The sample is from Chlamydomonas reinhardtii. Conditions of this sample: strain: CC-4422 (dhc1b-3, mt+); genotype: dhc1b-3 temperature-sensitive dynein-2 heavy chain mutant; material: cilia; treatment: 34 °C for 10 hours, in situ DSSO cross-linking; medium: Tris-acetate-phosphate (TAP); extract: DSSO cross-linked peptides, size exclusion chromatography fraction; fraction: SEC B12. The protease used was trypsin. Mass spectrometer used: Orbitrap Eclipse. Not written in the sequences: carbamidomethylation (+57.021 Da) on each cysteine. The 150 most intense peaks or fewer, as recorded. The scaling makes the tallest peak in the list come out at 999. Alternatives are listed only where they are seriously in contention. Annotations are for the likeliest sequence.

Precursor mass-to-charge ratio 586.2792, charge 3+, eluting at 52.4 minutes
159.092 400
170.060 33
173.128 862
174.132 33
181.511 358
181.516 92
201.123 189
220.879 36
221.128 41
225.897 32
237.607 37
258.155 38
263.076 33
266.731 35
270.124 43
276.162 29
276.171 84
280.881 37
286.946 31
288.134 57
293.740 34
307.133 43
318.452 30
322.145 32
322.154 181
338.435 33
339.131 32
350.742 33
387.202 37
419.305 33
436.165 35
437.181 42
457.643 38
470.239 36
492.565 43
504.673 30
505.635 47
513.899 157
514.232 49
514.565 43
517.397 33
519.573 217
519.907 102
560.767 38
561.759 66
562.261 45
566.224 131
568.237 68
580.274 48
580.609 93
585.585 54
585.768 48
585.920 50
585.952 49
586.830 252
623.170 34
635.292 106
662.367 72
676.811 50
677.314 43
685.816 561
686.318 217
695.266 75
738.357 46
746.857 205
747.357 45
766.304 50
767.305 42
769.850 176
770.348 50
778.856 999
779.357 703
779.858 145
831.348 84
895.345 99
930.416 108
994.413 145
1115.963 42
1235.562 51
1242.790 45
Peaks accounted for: 322.15 -> y2, 437.18 -> y3, 566.22 -> y4, 695.27 -> y5, 766.30 -> y6, 895.35 -> y7, 994.41 -> y8, 561.76 -> y9^2, 635.29 -> y10^2, 685.82 -> y11^2, 778.86 -> y12^2, 519.57 -> y12^3, 201.12 -> b2, 387.20 -> b3, 258.16 -> y2-64, 339.13 -> y5-18^2, 831.35 -> y7-64, 930.42 -> y8-64, 676.81 -> y11-18^2, 746.86 -> y12-64^2, 769.85 -> y12-18^2, 470.24 -> b4-18, 173.13 -> a2, 580.27 -> parent-18^3, 270.12 -> int. WT-18, 276.17 -> int. FK, 288.13 -> int. WT, 159.09 -> W immonium, 174.13 -> a2 iso1, 519.91 -> y12^3 iso1, 562.26 -> y9^2 iso1, 580.61 -> parent-18^3 iso1, 677.31 -> y11-18^2 iso1, 686.32 -> y11^2 iso1, 747.36 -> y12-64^2 iso1, 767.31 -> y6 iso1, 770.35 -> y12-18^2 iso1, 779.36 -> y12^2 iso1, 779.86 -> y12^2 iso2
Rank 1: SLWTFKVEAEEDM[Oxidation]R 0.99
Mods: oxidation on M13 | Chemical formula: C77H117N19O26S | Theoretical neutral mass: 1755.8138 Da | Precursor mass error: +1.1 ppm | Explained intensity: 74% | Bond coverage: 11 of 13 | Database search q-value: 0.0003 | Observed mass: 1755.816 Da | Order taken from the database: S1-L2, M13-R14